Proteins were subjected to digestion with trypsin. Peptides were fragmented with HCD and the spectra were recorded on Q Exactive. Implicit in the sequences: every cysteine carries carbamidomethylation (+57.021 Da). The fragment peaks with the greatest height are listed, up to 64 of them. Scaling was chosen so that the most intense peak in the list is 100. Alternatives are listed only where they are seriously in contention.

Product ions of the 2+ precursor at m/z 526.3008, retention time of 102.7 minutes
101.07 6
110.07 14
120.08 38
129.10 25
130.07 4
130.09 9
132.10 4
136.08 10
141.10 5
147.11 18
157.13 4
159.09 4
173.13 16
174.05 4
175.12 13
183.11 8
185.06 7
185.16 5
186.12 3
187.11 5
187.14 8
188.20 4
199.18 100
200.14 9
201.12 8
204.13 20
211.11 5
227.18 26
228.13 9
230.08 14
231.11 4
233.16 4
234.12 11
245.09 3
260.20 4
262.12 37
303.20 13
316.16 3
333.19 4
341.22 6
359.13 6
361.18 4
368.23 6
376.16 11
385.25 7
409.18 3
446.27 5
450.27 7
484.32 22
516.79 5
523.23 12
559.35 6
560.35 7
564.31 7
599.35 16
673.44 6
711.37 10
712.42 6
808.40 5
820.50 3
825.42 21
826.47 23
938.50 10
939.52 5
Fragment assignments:
| m/z | ion |
|---|---|
| 147.11 | y(1) +K |
| 204.13 | y(2) +G |
| 303.20 | y(3) +V |
| 450.27 | y(4) +F |
| 564.31 | y(5) +N |
| 711.37 | y(6) +F |
| 825.42 | y(7) +N |
| 938.50 | y(8) +L |
| 227.18 | b(2) +IL |
| 341.22 | b(3) +N |
| 129.10 | y(1)-H2O |
| 130.09 | y(1)-NH3 |
| 186.12 | y(2)-H2O |
| 187.11 | y(2)-NH3 |
| 808.40 | y(7)-NH3 |
| 199.18 | a(2) |
| 200.14 | int(LN-CO) |
| 228.13 | int(LN) |
| 234.12 | int(NF-CO) |
| 262.12 | int(NF) |
| 361.18 | int(NFV) |
| 376.16 | int(NFN) |
| 409.18 | int(FNF) |
| 523.23 | int(NFNF) |
| 120.08 | immonium F |
Peptide candidates:
1. ILNFNFVGK	99%
Elemental formula: C51H78N12O12
Error: +0.8 ppm
Neutral mass: 1050.587 Da